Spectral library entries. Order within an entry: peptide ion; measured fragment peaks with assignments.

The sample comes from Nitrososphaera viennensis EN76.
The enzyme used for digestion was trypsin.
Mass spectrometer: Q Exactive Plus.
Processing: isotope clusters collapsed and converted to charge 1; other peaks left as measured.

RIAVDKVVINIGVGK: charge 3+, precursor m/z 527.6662
129.102 999 y1-H2O
130.086 112 y1-NH3
136.076 41
147.113 159 y1
157.109 40
171.149 151 internal-VV-CO
183.149 88
185.165 129 internal-VI-CO
186.123 114 y2-H2O
199.145 58 internal-VV
200.140 122 internal-IN-CO
204.134 368 y2
213.161 39 internal-VI
226.119 199
228.134 186 internal-IN
244.129 99 internal-DK
285.156 76 internal-NIG
303.202 50 y3
310.177 71
327.203 86 internal-VIN
341.228 107 b3
360.225 310 y4
384.223 131 internal-NIGV
412.301 122 a4
440.294 500 b4
441.781 35
473.308 167 y5
497.309 65
555.325 948 b5
572.353 194
587.351 353 y6
683.420 666 b6
700.436 661 y7
754.491 247 a7
764.479 381 b7-H2O
782.488 504 b7
799.503 757 y8
829.443 37
853.560 203
898.567 88 y9
How sure: 99%